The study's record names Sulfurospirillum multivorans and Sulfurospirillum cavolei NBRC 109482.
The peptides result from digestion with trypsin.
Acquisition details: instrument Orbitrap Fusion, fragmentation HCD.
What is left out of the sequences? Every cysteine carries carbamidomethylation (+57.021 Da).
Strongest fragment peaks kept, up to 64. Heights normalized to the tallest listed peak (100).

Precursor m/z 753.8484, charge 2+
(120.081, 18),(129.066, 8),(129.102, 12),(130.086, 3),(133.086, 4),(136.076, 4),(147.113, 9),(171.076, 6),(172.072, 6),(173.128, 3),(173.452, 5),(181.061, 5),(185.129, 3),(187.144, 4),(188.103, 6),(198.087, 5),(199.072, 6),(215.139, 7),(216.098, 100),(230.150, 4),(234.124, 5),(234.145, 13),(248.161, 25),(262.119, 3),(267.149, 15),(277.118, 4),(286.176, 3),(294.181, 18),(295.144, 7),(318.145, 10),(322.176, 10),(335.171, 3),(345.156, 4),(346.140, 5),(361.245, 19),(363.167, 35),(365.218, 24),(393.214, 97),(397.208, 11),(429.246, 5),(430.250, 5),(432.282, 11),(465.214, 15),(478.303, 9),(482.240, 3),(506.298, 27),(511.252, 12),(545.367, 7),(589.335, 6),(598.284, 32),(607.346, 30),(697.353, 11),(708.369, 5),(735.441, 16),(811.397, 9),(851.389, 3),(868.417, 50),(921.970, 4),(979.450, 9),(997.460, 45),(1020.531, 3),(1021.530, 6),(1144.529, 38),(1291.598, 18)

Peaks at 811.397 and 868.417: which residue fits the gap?
Subtraction gives 57.020, which matches the residue mass of glycine (G) (57.021).

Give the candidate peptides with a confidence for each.
TNFFEGNVSNYSK (confidence 99%)

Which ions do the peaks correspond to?
216.098 [b2]; 868.417 [y8]; 997.460 [y9]; 1144.529 [y10]; 363.167 [b3]; 598.284 [y5]; 120.081 [F immonium]; 1291.598 [y11]; 267.149 [internal FF-CO]; 234.145 [y2]; 511.252 [y4]; 129.102 [y1-H2O]; 397.208 [y3]; 697.353 [y6]; 979.450 [y9-H2O]; 147.113 [y1]; 811.397 [y7]; 295.144 [internal FF]; 199.072 [b2-NH3]; 172.072 [internal GN]; 188.103 [a2]; 234.124 [internal NF-CO]; 346.140 [b3-NH3]; 198.087 [b2-H2O]; 277.118 [internal FE]; 136.076 [Y immonium]; 345.156 [b3-H2O]; 851.389 [y8-NH3]; 262.119 [internal NF]; 130.086 [y1-NH3]; 335.171 [a3]